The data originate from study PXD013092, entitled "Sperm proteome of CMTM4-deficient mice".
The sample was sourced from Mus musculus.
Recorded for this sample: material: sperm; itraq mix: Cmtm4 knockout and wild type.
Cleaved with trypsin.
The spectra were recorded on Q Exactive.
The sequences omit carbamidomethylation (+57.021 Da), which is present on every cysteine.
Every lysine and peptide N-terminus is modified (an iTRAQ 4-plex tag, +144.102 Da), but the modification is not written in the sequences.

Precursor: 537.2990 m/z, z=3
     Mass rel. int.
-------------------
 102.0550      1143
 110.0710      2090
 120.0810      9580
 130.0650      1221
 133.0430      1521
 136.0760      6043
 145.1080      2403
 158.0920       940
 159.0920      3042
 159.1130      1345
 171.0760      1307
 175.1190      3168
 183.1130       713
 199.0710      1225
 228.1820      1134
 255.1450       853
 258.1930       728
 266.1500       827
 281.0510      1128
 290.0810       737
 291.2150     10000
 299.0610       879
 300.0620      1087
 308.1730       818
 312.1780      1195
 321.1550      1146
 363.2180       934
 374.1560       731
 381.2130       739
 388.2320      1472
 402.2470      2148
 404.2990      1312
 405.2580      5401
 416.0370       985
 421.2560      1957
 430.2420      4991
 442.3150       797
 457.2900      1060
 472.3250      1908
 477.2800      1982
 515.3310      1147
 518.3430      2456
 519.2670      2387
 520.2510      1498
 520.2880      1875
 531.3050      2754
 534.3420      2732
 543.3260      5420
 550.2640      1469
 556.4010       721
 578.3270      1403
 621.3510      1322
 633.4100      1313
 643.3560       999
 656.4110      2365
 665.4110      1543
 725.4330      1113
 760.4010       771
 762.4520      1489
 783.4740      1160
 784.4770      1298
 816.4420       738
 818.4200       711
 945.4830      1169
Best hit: DGIILCEFINK
Posterior probability: 99%
Calculated monoisotopic mass: 1608.8789 Da; Bonds covered: 8 of 10; Neutral mass: 1608.875 Da
Peaks accounted for: immonium E 102.0550 | immonium F 120.0810 | immonium C(cam) 133.0430 | intact tag 145.1080 | int(CE) 290.0810 | y1+ 291.2150 | y2-NH3+ 388.2320 | a3+ 402.2470 | y2+ 405.2580 | b3+ 430.2420 | a4+ 515.3310 | y3+ 518.3430 | b4+ 543.3260 | b5+ 656.4110 | y4+ 665.4110 | b6+ 816.4420 | b7+ 945.4830